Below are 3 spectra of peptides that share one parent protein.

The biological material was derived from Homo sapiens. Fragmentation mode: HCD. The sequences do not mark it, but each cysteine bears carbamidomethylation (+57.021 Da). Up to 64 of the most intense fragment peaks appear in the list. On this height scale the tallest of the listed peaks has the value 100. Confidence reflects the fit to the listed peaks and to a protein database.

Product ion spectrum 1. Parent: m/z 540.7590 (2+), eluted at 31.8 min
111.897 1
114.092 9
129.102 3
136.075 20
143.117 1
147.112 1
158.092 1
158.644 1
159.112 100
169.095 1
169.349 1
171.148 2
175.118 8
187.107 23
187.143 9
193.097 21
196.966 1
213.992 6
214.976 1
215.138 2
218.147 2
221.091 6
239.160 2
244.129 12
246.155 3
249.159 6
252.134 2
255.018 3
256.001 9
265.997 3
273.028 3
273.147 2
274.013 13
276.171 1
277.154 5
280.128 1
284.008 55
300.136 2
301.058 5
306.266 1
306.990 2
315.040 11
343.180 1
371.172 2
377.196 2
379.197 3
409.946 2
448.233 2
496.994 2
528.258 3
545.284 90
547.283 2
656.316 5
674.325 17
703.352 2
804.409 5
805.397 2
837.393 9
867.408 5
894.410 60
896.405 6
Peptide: SVGYEPAMAR
Conf.: almost certain
Alternative assignments: none found
Annotation: 136.075 imm Y, 158.092 y1-NH3+, 159.112 a2+, 169.095 b2-H2O+, 175.118 y1+, 187.107 b2+, 193.097 int. GY-CO, 221.091 int. GY, 244.129 b3+, 246.155 y2+, 273.147 y5++, 300.136 int. PAM, 371.172 int. PAMA, 377.196 y3+, 448.233 y4+, 528.258 y5-NH3+, 545.284 y5+, 656.316 y6-H2O+, 674.325 y6+, 837.393 y7+, 894.410 y8+

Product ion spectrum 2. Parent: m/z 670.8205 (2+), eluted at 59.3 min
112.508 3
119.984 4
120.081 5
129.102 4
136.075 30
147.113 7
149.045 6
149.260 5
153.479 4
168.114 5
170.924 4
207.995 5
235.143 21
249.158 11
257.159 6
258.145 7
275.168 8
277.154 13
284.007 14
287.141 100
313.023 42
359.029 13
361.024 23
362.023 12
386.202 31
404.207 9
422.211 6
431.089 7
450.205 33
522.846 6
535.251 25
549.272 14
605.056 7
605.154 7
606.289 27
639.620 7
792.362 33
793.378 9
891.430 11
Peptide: [+42.0106]-MIYVWAMEQK
Conf.: almost certain
Alternative assignments: none found
Annotation: 129.102 y1-H2O+, 136.075 imm Y, 147.113 y1+, 249.158 int. IY-CO, 257.159 y2-H2O+, 258.145 y2-NH3+, 275.168 y2+, 277.154 int. IY, 287.141 b2+, 386.202 y3-H2O+, 404.207 y3+, 422.211 a3+, 450.205 b3+, 535.251 y4+, 549.272 b4+, 606.289 y5+, 792.362 y6+, 891.430 y7+

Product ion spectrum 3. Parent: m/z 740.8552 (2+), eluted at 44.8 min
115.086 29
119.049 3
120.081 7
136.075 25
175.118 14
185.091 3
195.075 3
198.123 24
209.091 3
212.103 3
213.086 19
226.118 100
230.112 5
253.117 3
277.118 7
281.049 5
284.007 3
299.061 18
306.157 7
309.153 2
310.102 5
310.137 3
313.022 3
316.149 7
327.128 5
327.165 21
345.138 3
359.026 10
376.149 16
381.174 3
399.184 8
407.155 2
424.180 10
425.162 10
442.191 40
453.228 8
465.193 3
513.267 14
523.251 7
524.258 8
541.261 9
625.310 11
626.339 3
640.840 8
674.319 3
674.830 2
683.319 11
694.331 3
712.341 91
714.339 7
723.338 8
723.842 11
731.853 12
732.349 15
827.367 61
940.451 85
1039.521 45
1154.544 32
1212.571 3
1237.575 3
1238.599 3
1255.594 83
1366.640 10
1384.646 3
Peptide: PQTDVLDSTAFMR
Conf.: almost certain
Alternative assignments: none found
Annotation: 120.081 imm F, 175.118 y1+, 198.123 a2+, 209.091 b2-NH3+, 212.103 int. QT-H2O, 226.118 b2+, 230.112 int. QT, 306.157 y2+, 309.153 b3-H2O+, 310.137 b3-NH3+, 316.149 int. TDV, 327.128 int. QTD-H2O, 327.165 b3+, 345.138 int. QTD, 424.180 b4-H2O+, 425.162 b4-NH3+, 442.191 b4+, 453.228 y3+, 513.267 a5+, 523.251 b5-H2O+, 524.258 y4+, 541.261 b5+, 625.310 y5+, 683.319 y12-H2O++, 694.331 y6-H2O+, 712.341 y6+, 731.853 parent-H2O++, 732.349 parent-NH3++, 827.367 y7+, 940.451 y8+, 1039.521 y9+, 1154.544 y10+, 1237.575 y11-H2O+, 1255.594 y11+

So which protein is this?
Probable tRNA methyltransferase 9B (TRMT9B, Q9P272).

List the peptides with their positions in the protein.
MIYVWAMEQK (138-147), SVGYEPAMAR (214-223), PQTDVLDSTAFMR (398-410).

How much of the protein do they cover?
That is 33 of 454 residues, so 7%.